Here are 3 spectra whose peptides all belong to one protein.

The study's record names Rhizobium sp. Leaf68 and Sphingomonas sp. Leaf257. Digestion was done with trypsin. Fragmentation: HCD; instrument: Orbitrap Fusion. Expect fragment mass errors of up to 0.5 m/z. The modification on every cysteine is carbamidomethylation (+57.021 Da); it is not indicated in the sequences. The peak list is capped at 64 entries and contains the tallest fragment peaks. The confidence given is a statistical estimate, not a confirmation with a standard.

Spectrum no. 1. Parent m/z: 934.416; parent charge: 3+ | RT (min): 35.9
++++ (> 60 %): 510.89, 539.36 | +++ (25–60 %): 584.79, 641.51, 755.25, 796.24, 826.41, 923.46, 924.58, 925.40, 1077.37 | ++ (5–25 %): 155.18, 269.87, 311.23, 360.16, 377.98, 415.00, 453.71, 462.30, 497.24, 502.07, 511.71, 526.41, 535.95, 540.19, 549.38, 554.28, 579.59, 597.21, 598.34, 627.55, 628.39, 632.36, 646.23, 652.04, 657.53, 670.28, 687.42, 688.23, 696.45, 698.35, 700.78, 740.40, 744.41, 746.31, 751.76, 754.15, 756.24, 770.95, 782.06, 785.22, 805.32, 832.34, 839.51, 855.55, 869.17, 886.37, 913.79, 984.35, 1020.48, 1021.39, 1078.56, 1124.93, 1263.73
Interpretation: TEADHAEDDIAIEQADGPPAGGSGHGGAR
How sure: secure
Explained peaks:
ion	m/z
y12 2+	510.89
y13 2+	539.36
y9	755.25
y13	1077.37
b12 2+ or y7	641.51
y10	826.41
b11 2+	584.79
y11	923.46
b10 2+	549.38
b9	984.35
y6	554.28
y24 2+ or b23 2+	1124.93
y16 2+	696.45
y8	698.35
y11 2+	462.30
y4	360.16
b15 2+	805.32
y5	497.24
y15 2+	632.36
y13 iso1	1078.56
y12	1020.48
y9 iso1	756.24

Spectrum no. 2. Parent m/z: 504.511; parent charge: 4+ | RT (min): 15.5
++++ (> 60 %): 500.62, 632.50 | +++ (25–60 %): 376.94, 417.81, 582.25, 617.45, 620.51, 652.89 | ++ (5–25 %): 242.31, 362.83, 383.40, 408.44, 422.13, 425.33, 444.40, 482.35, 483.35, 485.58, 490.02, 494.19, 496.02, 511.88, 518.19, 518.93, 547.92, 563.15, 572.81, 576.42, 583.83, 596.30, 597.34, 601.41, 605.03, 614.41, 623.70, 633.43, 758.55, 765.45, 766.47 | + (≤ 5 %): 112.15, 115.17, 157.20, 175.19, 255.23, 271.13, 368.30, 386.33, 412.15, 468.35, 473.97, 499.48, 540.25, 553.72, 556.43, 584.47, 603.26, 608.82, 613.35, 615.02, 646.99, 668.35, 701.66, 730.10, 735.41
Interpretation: RGGPGGNRPMGGRPAGGPGGPR
How sure: secure
Explained peaks:
ion	m/z
y14 2+	632.50
b20 3+ or y19 3+	582.25
y21 3+	620.51
b13 3+	417.81
b8 2+	376.94
y11 2+	490.02
y9	765.45
y7	597.34
b21 3+	614.41
y13 2+	583.83
b19 3+	563.15
y12 2+	518.19
y14 3+	422.13
b7	596.30
y5	483.35
b12 2+	547.92
b6	482.35
y9 iso1	766.47
y6	540.25
b3	271.13
y8	668.35
b8-NH3	735.41
y1	175.19
y4	386.33

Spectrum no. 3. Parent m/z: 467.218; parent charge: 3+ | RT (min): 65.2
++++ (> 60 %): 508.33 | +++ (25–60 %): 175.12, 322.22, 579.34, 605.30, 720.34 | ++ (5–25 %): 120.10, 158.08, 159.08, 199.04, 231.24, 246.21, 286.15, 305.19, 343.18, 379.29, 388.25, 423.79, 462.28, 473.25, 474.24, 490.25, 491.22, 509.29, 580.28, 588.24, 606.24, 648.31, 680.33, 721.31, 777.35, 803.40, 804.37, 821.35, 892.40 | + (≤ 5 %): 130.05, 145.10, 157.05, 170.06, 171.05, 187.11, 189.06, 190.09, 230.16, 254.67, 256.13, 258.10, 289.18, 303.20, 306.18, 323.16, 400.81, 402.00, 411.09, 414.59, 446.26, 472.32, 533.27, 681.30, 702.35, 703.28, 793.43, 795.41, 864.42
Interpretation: REGFDDTAWFR
How sure: secure
Explained peaks:
ion	m/z
y3	508.33
b6	720.34
y4	579.34
b5	605.30
y2	322.22
y1	175.12
b4	490.25
imm F	120.10
b7-H2O	803.40
imm W	159.08
b3	343.18
y3 iso1	509.29
a4	462.28
b6 iso1	721.31
b7	821.35
y2-NH3	305.19
y5	680.33
y4 iso1	580.28
y6-H2O	777.35
b5 iso1	606.24
b4-NH3	473.25
b8	892.40
y1-NH3	158.08
b2	286.15
b5 2+	303.20
y3 2+	254.67
b4-H2O	472.32
y6	795.41
y5 iso1	681.30
b6-H2O	702.35

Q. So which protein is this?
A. DEAD/DEAH box helicase (N4G62_11315, A0ABU5LRQ4, Sphingomonas sanguinis).

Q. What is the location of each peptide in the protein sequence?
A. REGFDDTAWFR (445-455), TEADHAEDDIAIEQADGPPAGGSGHGGAR (513-541), RGGPGGNRPMGGRPAGGPGGPR (542-563).

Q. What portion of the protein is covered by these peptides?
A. 62 out of 580 residues (11%).